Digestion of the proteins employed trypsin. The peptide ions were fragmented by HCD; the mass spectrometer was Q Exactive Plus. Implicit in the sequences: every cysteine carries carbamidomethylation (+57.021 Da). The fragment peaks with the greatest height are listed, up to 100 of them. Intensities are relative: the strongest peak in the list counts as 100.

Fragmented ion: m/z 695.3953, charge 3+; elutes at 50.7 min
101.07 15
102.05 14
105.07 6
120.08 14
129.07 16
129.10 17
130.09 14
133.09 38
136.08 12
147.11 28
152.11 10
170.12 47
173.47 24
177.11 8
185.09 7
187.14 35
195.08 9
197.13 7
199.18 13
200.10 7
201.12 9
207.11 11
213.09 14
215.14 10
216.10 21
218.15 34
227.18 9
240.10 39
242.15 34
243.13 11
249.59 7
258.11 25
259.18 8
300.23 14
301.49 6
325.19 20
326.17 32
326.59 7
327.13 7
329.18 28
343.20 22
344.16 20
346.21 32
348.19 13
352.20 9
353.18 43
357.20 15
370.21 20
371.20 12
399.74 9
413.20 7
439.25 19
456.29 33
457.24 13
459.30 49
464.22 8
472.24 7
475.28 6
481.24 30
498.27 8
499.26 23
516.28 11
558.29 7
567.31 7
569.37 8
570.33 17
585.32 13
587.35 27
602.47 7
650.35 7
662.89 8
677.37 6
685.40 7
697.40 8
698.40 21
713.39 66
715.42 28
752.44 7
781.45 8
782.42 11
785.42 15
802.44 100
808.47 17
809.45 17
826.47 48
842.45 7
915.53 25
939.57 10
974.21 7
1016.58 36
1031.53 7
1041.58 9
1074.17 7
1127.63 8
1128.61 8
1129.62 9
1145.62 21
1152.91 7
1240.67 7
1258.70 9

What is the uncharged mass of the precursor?
By the relation M = (m/z − 1.00728) × 3, M is 2083.164 Da.

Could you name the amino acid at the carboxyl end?
That is lysine (K).

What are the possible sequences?
EQIQK[+86.0368]IIETLSQQLQAK (very likely, 90%)

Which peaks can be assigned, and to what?
147.11 [y1 +K], 218.15 [y2 +A], 346.21 [y3 +Q], 459.30 [y4 +L], 587.35 [y5 +Q], 715.42 [y6 +Q], 802.44 [y7 +S], 915.53 [y8 +L], 1016.58 [y9 +T], 1145.62 [y10 +E], 1258.70 [y11 +I], 258.11 [b2 +EQ], 371.20 [b3 +I], 499.26 [b4 +Q], 713.39 [b5 +K[+86.0368]], 357.20 [b5^2], 826.47 [b6 +I], 585.32 [b9^2 +IET], 129.10 [y1-H2O], 130.09 [y1-NH3], 201.12 [y2-NH3], 329.18 [y3-NH3], 570.33 [y5-NH3], 785.42 [y7-NH3], 1128.61 [y10-NH3], 240.10 [b2-H2O], 353.18 [b3-H2O], 481.24 [b4-H2O], 348.19 [b5-H2O^2], 808.47 [b6-H2O], 809.45 [b6-NH3], 102.05 [a1], 343.20 [a3], 187.14 [int. TL-CO], 197.13 [int. TL-H2O], 199.18 [int. II-CO], 200.10 [int. QA], 215.14 [int. TL], 216.10 [int. SQ], 227.18 [int. II], 242.15 [int. QI], 243.13 [int. IE], 344.16 [int. SQQ], 370.21 [int. QIQ], 456.29 [int. IQK[+86.0368]], 498.27 [int. QQLQ], 569.37 [int. IQK[+86.0368]I], 101.07 [immonium Q]

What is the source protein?
Prefoldin subunit 2 (Pfdn2, O70591), residues 95 to 111.

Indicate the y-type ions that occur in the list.
y1, y2, y3, y4, y5, y6, y7, y8, y9, y10 and y11.